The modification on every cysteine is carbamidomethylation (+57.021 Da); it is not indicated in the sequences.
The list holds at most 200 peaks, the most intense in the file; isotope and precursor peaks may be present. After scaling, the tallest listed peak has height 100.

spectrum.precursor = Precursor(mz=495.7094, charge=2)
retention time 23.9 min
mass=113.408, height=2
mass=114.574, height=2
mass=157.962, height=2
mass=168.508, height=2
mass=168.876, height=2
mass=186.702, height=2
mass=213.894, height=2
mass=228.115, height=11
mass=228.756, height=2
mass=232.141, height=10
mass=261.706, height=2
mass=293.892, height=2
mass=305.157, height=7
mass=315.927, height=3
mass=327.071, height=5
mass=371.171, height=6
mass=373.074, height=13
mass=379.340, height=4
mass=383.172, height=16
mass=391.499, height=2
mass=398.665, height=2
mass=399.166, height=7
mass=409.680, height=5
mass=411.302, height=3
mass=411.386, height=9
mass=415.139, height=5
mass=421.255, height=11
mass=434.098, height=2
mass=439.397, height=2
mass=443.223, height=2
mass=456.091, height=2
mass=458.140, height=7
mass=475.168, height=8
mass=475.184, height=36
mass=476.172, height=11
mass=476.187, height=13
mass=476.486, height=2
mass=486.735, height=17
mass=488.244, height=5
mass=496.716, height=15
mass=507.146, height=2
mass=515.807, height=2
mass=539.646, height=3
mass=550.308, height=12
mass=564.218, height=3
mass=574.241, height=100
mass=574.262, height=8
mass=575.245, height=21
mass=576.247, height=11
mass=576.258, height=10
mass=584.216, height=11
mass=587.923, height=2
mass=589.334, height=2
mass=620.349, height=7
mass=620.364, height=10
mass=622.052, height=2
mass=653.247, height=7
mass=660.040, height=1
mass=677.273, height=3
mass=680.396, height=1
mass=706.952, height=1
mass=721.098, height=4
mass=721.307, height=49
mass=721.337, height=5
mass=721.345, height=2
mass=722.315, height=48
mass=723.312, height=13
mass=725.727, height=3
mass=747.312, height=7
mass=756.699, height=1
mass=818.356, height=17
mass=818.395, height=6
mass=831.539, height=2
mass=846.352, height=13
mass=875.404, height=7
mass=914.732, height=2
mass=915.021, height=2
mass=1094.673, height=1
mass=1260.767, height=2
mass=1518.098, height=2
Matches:
1) DGPFVY(+79.97)GR | near certain
Chemical formula: C42H60N11O15P
Theoretical neutral mass: 989.4008 Da
Explained intensity: 36%
Bonds covered: 5 of 7
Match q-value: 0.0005
Protein's organism: Homo sapiens
Observed mass: 989.404 Da
What each peak is: y2 at 232.14; b4-H2O at 399.17; y6(2+) at 409.68; y3-NH3 at 458.14; y3 at 475.17; y4 at 574.24; y4 isotope at 575.25; y4 2nd isotope at 576.25; y5 at 721.31; y6 at 818.36

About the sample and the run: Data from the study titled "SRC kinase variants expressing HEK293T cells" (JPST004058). Sample origin: Homo sapiens. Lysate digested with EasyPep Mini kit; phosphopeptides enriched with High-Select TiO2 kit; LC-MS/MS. The sample: strain: HEK293T; material: cell lysate; extract: TiO2 phosphopeptide enrichment. The digestion used trypsin.